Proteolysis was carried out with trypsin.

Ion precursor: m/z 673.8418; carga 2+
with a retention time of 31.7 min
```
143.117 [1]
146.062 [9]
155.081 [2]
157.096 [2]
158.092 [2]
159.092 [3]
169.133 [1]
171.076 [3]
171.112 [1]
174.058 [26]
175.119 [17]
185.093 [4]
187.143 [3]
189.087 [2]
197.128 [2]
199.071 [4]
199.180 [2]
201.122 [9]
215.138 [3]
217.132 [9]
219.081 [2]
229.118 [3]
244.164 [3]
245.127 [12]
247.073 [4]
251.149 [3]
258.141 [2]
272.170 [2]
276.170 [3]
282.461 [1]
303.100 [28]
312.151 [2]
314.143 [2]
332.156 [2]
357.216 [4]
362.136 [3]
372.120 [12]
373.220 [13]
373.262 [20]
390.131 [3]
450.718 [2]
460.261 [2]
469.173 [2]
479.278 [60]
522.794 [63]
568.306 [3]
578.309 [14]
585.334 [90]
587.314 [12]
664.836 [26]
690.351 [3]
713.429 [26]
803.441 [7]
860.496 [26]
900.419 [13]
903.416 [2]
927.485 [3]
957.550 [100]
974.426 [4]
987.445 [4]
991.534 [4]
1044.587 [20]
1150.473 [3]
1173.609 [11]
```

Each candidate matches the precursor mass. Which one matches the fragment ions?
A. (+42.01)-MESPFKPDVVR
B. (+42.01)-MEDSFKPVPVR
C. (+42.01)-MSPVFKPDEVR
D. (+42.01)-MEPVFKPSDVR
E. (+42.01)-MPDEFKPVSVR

A, that is, (+42.01)-MESPFKPDVVR.

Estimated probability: 99%
Ion assignments:
175.119  y1
585.334  y5
713.429  y6
357.216  y6++
860.496  y7
957.550  y8
479.278  y8++
1044.587  y9
522.794  y9++
587.314  y10++
174.058  b1
303.100  b2
390.131  b3
974.426  b8
158.092  y1-NH3
568.306  y5-NH3
578.309  y10-H2O++
372.120  b3-H2O
469.173  b4-H2O
146.062  a1
362.136  a3
664.836  precursor-H2O++
157.096  SP-CO internal
185.093  SP internal
217.132  PF-CO internal
245.127  PF internal
276.170  FK internal
373.220  PFK internal